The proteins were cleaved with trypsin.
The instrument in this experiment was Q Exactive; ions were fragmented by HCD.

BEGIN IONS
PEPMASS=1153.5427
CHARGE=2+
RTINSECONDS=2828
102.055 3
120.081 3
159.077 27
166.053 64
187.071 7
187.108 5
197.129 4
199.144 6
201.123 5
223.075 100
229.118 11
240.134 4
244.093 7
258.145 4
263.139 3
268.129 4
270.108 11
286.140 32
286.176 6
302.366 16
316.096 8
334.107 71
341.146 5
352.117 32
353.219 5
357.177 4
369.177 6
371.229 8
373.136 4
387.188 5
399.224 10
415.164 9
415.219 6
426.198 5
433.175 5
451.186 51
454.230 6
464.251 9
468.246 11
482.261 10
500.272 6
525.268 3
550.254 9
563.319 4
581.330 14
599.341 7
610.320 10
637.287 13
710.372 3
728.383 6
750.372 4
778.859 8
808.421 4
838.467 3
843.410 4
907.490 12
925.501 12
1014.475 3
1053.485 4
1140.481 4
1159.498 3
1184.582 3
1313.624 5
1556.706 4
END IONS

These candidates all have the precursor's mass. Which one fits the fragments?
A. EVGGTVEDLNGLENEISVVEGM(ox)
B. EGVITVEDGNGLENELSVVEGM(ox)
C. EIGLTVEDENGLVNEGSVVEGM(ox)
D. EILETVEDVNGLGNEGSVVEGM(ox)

Option B: EGVITVEDGNGLENELSVVEGM(ox). b and y ions that find a matching peak: 13 for A, 18 for B, 6 for C and 6 for D.

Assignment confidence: 99%
What each peak is: 102.055 is a1, 159.077 is a2, 166.053 is y1, 187.071 is b2, 187.108 is int(SV), 199.144 is int(VV), 201.123 is int(TV), 223.075 is y2, 229.118 is int(VE), 244.093 is int(EN), 258.145 is a3, 268.129 is b3-H2O, 286.140 is b3, 286.176 is int(SVV), 334.107 is y3-H2O, 352.117 is y3, 357.177 is int(LEN), 371.229 is a4, 373.136 is int(ENE), 387.188 is y4-CH4SO, 399.224 is b4, 415.219 is int(SVVE), 433.175 is y4-H2O, 451.186 is y4, 482.261 is b5-H2O, 500.272 is b5, 550.254 is y5, 581.330 is b6-H2O, 599.341 is b6, 637.287 is y6, 710.372 is b7-H2O, 728.383 is b7, 750.372 is y7, 843.410 is b8, 1014.475 is b10, 1053.485 is b11-H2O, 1184.582 is b12, 1313.624 is b13, 1556.706 is b15